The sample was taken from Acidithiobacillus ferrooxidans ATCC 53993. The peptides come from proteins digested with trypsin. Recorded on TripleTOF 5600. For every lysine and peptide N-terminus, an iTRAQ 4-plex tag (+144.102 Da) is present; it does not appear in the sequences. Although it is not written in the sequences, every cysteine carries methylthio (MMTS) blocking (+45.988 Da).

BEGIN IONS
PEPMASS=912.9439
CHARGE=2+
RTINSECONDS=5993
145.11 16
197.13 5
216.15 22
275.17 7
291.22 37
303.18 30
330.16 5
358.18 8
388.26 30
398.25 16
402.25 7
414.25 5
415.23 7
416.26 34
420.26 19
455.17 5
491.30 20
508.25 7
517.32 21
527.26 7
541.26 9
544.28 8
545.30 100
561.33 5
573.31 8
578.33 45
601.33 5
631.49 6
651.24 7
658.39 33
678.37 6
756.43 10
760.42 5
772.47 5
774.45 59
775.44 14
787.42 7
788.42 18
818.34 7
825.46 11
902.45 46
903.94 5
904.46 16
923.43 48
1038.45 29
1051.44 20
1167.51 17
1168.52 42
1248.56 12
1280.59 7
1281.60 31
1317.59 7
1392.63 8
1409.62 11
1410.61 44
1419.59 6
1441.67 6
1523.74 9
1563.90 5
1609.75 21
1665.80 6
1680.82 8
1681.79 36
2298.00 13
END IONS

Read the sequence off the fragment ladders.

The 2+ precursor ion, m/z 912.9439, has neutral mass 1823.873 Da.

Series: y; read from: C-terminus; start: water plus a proton (19.018):
y2 420.26: +401.24 = possibly E + K(+144.10)
y3 491.30: +71.04 = A
y4 578.33: +87.03 = S
y6 774.45: +196.12 = possibly P + V
y ion 1038.45: +264.00 = a stretch that the mass alone does not identify
y ion 1280.59: +242.14 = possibly E + L/I
y ion 1409.62: +129.03 = E
y ion 1609.75: +200.13 = possibly L/I + S, or T + V
Between the last y ion and the whole peptide (MH+): 215.13 = A with the terminal +144.10

Start at 1.007 (a proton) and follow the b series from the N-terminus:
b1 216.15: +215.14 = A with the terminal +144.10
b2 303.18: +87.03 = S
b3 416.26: +113.08 = L/I
b4 545.30: +129.04 = E
b5 658.39: +113.09 = L/I
b6 787.42: +129.03 = E
b7 902.45: +115.03 = D
b8 1051.44: +148.99 = C(+45.99)

Putting the steps together: ASLELEDC<gap 196.12>SA<gap 401.24>. This is not a full sequence. L is written for L/I.

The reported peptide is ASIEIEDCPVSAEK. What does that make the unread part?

- PV: calculated 196.121, observed 196.12
- EK[+144.1021]: calculated 401.240, observed 401.24
The whole peptide comes to 1823.889 Da, against 1823.873 measured.

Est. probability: 99%
Fragment ions: [(145.11, "tag ion"), (197.13, "internal PV"), (216.15, "b1"), (303.18, "b2"), (398.25, "b3-H2O"), (402.25, "y2-H2O"), (416.26, "b3"), (420.26, "y2"), (491.30, "y3"), (545.30, "b4"), (578.33, "y4"), (658.39, "b5"), (756.43, "y6-H2O"), (774.45, "y6"), (787.42, "b6"), (902.45, "b7"), (903.94, "precursor-H2O++"), (923.43, "y7"), (1038.45, "y8"), (1051.44, "b8"), (1167.51, "y9"), (1280.59, "y10"), (1392.63, "y11-NH3"), (1409.62, "y11"), (1609.75, "y13")]